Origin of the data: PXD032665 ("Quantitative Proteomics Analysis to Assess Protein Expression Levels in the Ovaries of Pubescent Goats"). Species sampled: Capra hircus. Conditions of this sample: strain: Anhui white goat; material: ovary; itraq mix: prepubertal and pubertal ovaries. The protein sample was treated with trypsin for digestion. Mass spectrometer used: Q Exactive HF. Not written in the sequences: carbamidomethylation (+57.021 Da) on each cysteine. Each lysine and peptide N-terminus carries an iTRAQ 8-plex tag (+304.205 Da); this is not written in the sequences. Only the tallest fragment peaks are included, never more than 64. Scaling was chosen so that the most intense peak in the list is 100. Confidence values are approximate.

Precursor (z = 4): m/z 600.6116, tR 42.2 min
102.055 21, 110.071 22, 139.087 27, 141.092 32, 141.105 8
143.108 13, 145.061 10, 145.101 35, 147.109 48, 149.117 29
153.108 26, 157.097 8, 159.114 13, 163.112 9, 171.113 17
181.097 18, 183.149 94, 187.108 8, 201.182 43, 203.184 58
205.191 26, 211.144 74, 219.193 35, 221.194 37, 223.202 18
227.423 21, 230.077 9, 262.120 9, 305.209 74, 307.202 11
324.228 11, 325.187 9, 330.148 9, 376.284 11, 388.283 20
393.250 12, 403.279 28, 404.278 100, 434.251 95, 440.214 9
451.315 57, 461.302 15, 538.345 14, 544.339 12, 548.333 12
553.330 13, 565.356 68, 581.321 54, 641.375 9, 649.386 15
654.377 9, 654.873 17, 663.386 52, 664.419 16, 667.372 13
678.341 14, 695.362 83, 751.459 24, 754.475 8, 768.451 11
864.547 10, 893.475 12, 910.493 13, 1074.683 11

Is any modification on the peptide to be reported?
No.

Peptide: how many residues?
Number of residues: 13.

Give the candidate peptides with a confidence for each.
1) EFNPTKPLLSVNK (confidence 0.99)

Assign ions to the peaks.
E immonium = 102.055, cleaved tag = 305.209, internal PLL = 324.228, b1 = 434.251, y1 = 451.315, y2-NH3 = 548.333, a2 = 553.330, y2 = 565.356, b2 = 581.321, b6-H2O 2+ = 654.377, b6-NH3 2+ = 654.873, b6 2+ = 663.386, y3 = 664.419, a3 = 667.372, b3-NH3 = 678.341, b3 = 695.362, y4 = 751.459, b8 2+ = 768.451, y5 = 864.547, b5 = 893.475, y7 = 1074.683

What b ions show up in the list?
b1, b2, b3, b5, b6 and b8.

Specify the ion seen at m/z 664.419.
m/z 664.419 = y3; the last 3 residues (VNK), charge 1+.